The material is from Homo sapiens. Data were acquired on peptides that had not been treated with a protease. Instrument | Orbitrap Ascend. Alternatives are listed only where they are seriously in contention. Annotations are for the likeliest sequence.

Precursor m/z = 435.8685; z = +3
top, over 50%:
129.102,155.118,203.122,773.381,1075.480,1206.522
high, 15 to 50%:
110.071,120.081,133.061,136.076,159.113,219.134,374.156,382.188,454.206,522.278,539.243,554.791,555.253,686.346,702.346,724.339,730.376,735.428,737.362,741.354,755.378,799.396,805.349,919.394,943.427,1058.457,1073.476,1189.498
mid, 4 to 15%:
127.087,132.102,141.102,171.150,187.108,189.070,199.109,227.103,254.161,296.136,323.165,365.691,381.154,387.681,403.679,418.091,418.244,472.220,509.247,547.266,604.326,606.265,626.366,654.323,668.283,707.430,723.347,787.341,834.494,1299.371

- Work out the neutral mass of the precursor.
  1304.584 Da. Working: subtract the proton mass 1.00728 from the m/z, then multiply by 3.

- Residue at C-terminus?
  It is asparagine (N).

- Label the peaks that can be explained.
  133.06 (y1 +N); 539.24 (y4 +KYD); 668.28 (y5 +E); 805.35 (y6 +H); 919.39 (y7 +N); 1075.48 (y9 +GV); 1206.52 (y10 +M); 787.34 (y6-H2O); 1058.46 (y9-NH3); 1189.50 (y10-NH3); 203.12 (a2); 381.15 (internal-NHE); 509.25 (internal-NHEK); 110.07 (imm. H); 136.08 (imm. Y)

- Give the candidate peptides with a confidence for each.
  VMGVNHEKYDN
Conf.: 0.99

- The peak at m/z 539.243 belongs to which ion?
  It is y4 at m/z 539.243: the last 4 residues (KYDN), charge 1+.